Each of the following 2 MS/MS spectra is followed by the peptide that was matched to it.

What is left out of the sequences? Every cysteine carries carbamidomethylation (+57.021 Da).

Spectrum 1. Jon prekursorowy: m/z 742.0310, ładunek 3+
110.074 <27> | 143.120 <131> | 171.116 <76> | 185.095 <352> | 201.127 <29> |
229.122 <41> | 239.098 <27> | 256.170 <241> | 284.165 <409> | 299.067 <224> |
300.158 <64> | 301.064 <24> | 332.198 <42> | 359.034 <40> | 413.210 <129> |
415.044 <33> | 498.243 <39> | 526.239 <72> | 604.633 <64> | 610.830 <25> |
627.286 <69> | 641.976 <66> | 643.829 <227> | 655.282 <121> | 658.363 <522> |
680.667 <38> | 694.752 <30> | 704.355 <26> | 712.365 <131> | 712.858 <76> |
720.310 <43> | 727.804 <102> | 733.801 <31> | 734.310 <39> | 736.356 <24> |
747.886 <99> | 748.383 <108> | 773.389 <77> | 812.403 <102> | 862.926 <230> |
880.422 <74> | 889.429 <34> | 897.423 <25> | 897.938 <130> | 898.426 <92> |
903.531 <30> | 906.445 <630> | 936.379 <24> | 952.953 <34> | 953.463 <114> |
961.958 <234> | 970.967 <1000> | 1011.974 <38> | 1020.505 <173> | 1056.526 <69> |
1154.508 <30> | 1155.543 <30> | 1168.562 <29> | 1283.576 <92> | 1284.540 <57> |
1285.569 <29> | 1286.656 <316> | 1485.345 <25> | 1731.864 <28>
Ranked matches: {"(carb)-AAVKSTEAHPSSNKDPTQGQK": 0.90}
Modified residues: carbamylation on the N-terminus | Chemical formula: C91H150N30O35 | Mass error: -7.6 ppm | Protein match: Zinc finger and SCAN domain-containing protein 32 (ZSCAN32, Q9NX65) | Location: 3-23
Interpreted peaks: imm H 110.07, y3 332.20, y12++ 643.83, y6 658.36, y13++ 712.37, y14++ 747.89, y14++ M+1 748.38, y7 773.39, y15++ 812.40, y16++ 862.93, y17-NH3++ 897.94, y17++ 906.45, y12 1286.66

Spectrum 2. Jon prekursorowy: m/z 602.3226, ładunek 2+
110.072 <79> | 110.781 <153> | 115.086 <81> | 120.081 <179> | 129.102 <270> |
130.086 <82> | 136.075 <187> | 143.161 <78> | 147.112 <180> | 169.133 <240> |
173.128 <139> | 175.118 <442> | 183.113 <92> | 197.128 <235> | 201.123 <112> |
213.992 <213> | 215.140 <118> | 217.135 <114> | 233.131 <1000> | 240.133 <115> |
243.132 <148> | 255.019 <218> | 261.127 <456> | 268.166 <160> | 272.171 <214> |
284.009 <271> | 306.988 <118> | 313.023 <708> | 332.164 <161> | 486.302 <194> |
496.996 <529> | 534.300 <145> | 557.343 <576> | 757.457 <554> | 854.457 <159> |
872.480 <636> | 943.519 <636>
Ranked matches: {"M(ox)LADTVATLPR": 0.99}
Modified residues: oxidation on M1 | Chemical formula: C51H90N14O17S | Mass error: -1.9 ppm | Protein match: Cytohesin-interacting protein (CYTIP, O60759) | Location: 44-54
Interpreted peaks: int TV-CO 173.13, y1 175.12, int TV-H2O 183.11, b2-CH4SO 197.13, int TV 201.12, int TL 215.14, a2 233.13, b2 261.13, b3-CH4SO 268.17, y2 272.17, b3 332.16, y4 486.30, y5 557.34, y7 757.46, y8 872.48, y9 943.52

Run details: Sample organism: Homo sapiens. MS/MS fragmentation: HCD.